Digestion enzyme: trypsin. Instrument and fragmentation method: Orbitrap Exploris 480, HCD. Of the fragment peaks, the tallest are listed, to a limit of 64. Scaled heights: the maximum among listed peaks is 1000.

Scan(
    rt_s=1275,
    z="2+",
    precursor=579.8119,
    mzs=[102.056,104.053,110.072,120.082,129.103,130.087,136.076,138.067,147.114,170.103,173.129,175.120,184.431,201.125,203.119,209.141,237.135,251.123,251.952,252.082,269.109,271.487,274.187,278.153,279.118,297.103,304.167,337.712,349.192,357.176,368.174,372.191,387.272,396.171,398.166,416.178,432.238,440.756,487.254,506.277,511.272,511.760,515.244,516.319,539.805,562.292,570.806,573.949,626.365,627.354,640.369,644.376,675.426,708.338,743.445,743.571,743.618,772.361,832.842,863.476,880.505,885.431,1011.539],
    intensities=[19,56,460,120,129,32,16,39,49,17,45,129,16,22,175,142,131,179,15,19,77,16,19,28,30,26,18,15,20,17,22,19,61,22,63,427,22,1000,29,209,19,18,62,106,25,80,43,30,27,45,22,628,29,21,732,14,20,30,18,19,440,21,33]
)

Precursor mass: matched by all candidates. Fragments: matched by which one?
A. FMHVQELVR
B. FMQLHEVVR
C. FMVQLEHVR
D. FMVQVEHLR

FMHVQELVR (A). Counting the matched b and y ions gives 14 for A, 8 for B, 8 for C and 6 for D.

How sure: confident, 99%
Matched peaks:
Imm-E	102.056
Imm-M	104.053
Imm-H	110.072
Imm-F	120.082
y1+	175.120
internal HV-CO	209.141
internal HV	237.135
a2+	251.123
internal MH	269.109
y2+	274.187
b2+	279.118
internal VQE	357.176
internal MHV	368.174
y3+	387.272
b3-H2O+	398.166
b3+	416.178
y7-NH3++	432.238
y7++	440.756
a4+	487.254
y8++	506.277
b4+	515.244
y4+	516.319
prec-H2O++	570.806
y5-H2O+	626.365
y5-NH3+	627.354
y5+	644.376
y6+	743.445
y7-NH3+	863.476
y7+	880.505
b7+	885.431
y8+	1011.539